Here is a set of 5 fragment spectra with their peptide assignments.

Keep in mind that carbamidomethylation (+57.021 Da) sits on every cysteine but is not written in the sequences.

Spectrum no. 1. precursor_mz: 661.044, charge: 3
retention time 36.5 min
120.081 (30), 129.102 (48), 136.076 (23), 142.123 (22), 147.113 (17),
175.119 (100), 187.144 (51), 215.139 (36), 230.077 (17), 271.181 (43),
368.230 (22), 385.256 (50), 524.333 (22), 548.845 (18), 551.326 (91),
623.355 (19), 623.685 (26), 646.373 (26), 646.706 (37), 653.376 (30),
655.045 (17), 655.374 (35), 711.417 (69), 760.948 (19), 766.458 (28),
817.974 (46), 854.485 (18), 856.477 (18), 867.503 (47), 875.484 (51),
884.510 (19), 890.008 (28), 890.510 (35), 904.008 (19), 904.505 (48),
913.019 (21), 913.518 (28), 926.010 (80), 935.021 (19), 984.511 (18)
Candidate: ITDNVGREVITLERPLR 0.90
Theoretical neutral mass: 1980.1116 Da
Order not shown by the fragments: N4-E8, I10-E13, P15-L16
Identified fragments:
175.119 y1
385.256 y3
271.181 y4(2+)
548.845 y9(2+)
551.326 y14(3+)
623.355 y16(3+)
215.139 b2
984.511 b9
904.008 b16(2+)
368.230 y3-NH3
524.333 y4-NH3
653.376 y5-NH3
766.458 y6-NH3
867.503 y7-NH3
711.417 y12-NH3(2+)
760.948 y13-NH3(2+)
817.974 y14-NH3(2+)
875.484 y15-NH3(2+)
926.010 y16-NH3(2+)
187.144 a2
655.045 precursor-H2O(3+)
655.374 precursor-NH3(3+)
230.077 int. DN
623.685 y16(3+) isotope

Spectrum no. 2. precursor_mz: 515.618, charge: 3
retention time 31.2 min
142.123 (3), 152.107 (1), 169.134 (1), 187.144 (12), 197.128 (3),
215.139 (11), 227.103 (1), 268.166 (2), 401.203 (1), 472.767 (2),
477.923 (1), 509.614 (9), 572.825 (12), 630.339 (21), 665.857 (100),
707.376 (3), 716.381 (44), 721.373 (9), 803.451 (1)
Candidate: LTADLSAETLQARR 0.90
Theoretical neutral mass: 1543.8318 Da
Order not shown by the fragments: L5-S6, A7-R14
Identified fragments:
472.767 y8(2+)
572.825 y10(2+)
630.339 y11(2+)
665.857 y12(2+)
716.381 y13(2+)
477.923 y13(3+)
215.139 b2
401.203 b4
707.376 y13-H2O(2+)
197.128 b2-H2O
268.166 b3-H2O
187.144 a2
509.614 precursor-H2O(3+)

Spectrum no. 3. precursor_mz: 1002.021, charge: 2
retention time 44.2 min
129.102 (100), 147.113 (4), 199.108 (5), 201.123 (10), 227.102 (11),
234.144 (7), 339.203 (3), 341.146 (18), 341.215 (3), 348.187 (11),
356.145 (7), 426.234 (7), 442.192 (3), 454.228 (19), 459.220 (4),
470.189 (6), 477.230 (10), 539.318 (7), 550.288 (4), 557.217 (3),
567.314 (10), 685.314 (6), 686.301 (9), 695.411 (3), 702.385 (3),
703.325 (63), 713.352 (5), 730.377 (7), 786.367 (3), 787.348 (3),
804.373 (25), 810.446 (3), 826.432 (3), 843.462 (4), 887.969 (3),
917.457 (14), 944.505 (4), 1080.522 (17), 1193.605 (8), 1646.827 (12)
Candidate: DLKPENLLYLTPEENSK 0.99
Theoretical neutral mass: 2002.0259 Da
Order not shown by the fragments: P4-L7, P12-E13
Identified fragments:
147.113 y1
234.144 y2
348.187 y3
477.230 y4
703.325 y6
804.373 y7
917.457 y8
1080.522 y9
1193.605 y10
1646.827 y14
887.969 y15(2+)
944.505 y16(2+)
129.102 y1-H2O
459.220 y4-H2O
685.314 y6-H2O
686.301 y6-NH3
786.367 y7-H2O
787.348 y7-NH3
339.203 b3-H2O
201.123 a2
199.108 int. TP
227.102 int. PE
341.146 int. PEN
341.215 int. NLL
356.145 int. PEE
454.228 int. PENL
470.189 int. PEEN
557.217 int. PEENS
567.314 int. PENLL
730.377 int. PENLLY

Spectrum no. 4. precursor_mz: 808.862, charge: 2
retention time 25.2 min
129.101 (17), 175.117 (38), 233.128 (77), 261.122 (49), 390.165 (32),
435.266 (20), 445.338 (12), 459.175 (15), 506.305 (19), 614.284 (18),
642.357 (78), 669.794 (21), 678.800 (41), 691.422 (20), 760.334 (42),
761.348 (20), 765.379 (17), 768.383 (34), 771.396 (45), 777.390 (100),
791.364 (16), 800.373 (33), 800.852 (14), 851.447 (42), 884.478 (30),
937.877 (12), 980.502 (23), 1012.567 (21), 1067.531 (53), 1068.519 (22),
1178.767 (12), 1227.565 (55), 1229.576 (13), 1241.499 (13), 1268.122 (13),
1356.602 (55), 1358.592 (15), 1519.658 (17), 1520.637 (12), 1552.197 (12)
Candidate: PYECSECGKAFIR 0.99
Theoretical neutral mass: 1615.7123 Da
Order not shown by the fragments: G8-K9, F11-I12
Identified fragments:
175.117 y1
435.266 y3
506.305 y4
691.422 y6
851.447 y7
980.502 y8
1067.531 y9
1227.565 y10
614.284 y10(2+)
1356.602 y11
678.800 y11(2+)
1519.658 y12
760.334 y12(2+)
261.122 b2
390.165 b3
669.794 y11-H2O(2+)
233.128 a2

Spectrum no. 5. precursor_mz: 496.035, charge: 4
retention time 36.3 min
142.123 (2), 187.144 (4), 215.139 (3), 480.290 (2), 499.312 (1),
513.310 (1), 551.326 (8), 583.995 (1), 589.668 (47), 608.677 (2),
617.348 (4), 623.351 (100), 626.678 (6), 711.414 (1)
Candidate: ITDNVGREVITLERPLR 0.90
Theoretical neutral mass: 1980.1116 Da
Order not shown by the fragments: G6-V9, I10-R17
Identified fragments:
499.312 y8(2+)
480.290 y12(3+)
513.310 y13(3+)
551.326 y14(3+)
589.668 y15(3+)
623.351 y16(3+)
215.139 b2
711.414 y12-NH3(2+)
187.144 a2

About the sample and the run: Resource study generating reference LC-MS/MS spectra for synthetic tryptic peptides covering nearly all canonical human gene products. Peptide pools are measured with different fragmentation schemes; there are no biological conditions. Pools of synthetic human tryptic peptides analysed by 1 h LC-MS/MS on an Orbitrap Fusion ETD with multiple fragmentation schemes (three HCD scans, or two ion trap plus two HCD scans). Spectra were acquired by HCD fragmentation. No biological sample was used; the peptides were synthesised.